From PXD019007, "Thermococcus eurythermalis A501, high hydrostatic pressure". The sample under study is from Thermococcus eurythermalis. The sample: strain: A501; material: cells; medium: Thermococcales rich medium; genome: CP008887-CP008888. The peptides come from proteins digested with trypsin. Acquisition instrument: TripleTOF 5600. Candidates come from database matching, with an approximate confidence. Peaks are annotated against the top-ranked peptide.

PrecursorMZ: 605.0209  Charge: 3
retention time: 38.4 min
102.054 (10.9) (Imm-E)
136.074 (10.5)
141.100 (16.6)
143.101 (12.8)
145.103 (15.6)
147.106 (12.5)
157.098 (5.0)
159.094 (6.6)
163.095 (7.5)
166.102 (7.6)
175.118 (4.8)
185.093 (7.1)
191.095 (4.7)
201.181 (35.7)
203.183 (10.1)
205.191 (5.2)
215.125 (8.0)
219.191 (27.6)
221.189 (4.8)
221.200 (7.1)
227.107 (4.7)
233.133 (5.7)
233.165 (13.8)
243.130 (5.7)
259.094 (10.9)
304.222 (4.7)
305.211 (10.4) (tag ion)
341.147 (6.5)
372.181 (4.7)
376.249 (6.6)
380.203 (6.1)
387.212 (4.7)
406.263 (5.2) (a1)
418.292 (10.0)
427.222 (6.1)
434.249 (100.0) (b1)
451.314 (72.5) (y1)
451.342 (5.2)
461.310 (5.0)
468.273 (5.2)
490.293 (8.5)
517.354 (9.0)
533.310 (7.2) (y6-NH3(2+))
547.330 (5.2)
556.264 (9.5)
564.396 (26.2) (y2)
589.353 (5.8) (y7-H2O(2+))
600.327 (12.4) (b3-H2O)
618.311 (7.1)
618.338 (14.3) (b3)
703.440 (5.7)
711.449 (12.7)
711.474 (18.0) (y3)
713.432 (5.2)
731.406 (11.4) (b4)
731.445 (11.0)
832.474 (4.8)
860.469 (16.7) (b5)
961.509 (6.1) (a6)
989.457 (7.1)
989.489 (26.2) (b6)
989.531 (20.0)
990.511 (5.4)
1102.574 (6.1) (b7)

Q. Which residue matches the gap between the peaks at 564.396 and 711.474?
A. Peak-to-peak difference 147.078; matches phenylalanine (F), residue mass 147.068.

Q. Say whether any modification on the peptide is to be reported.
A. Yes. Mods: an iTRAQ 8-plex tag on the N-terminus and an iTRAQ 8-plex tag on K10.

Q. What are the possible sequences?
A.
1. [iTRAQ8plex]-EPSLEEIFLK[iTRAQ8plex]	99%

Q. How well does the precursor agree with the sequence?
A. Calculated m/z 605.0238 implies an error of -4.7 ppm.

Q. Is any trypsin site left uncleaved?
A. None.

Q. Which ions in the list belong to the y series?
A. y1, y2 and y3.

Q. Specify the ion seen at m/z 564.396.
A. That's y2 at m/z 564.396, in other words the last 2 residues (LK), charge 1+.